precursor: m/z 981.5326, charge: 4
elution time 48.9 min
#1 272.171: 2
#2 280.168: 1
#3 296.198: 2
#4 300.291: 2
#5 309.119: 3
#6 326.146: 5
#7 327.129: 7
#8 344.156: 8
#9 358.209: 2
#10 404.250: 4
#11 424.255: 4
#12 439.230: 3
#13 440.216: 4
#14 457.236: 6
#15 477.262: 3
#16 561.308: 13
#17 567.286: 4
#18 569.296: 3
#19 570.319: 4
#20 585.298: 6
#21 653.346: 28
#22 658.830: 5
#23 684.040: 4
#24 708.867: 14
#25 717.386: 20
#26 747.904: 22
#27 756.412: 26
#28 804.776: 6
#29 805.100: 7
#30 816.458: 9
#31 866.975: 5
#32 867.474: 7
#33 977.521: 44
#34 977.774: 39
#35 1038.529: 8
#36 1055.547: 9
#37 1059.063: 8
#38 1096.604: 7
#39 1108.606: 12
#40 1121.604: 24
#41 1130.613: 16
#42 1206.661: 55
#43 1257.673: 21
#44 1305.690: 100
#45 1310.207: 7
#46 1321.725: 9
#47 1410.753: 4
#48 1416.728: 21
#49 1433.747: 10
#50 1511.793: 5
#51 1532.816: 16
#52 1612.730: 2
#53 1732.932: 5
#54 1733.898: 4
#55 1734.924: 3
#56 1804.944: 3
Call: QSQLQKENVVQKTPVVQNAASIVQPSPAHVGQQGLSK, 90%
Modifications: none | Chemical formula: C169H284N52O55 | Explained intensity: 72% | Bond coverage: 15 of 36 | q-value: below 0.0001 | Source protein: Transcriptional repressor p66-beta (Gatad2b, Q8VHR5) | Position in protein: 189-225 | Precursor neutral mass: 3922.101 Da | Order taken from the database: Q1-Q3, K6-V9, V10-T13, P14-V16, Q17-A20, S21-I22, P25-S26, P27-A28, G31-Q33, G34-K37
Assignments: 404.250 = y4 | 717.386 = y7 +GQQ | 816.458 = y8 +V | 477.262 = y9(2+) +H | 1121.604 = y11 +PA | 561.308 = y11(2+) | 1305.690 = y13 +PS | 653.346 = y13(2+) | 1433.747 = y14 +Q | 1532.816 = y15 +V | 1732.932 = y17 +SI | 866.975 = y17(2+) | 1059.063 = y21(2+) | 1206.661 = y24(2+) +PVV | 804.776 = y24(3+) | 344.156 = b3 +QSQ | 457.236 = b4 +L | 585.298 = b5 +Q | 1055.547 = b9 | 756.412 = b13(2+) | 1416.728 = y14-NH3 | 708.867 = y14-NH3(2+) | 326.146 = b3-H2O | 327.129 = b3-NH3 | 439.230 = b4-H2O | 440.216 = b4-NH3 | 567.286 = b5-H2O | 1038.529 = b9-NH3 | 569.296 = b10-NH3(2+) | 747.904 = b13-NH3(2+) | 1130.613 = b21-H2O(2+) | 296.198 = internal-PVV | 358.209 = internal-QKT | 424.255 = internal-PVVQ | 867.474 = y17(2+) 13C

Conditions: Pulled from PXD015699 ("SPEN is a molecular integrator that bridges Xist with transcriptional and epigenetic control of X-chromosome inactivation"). Material from Mus musculus was analysed. The protease here was trypsin. Acquisition details: instrument Q Exactive HF-X, fragmentation HCD.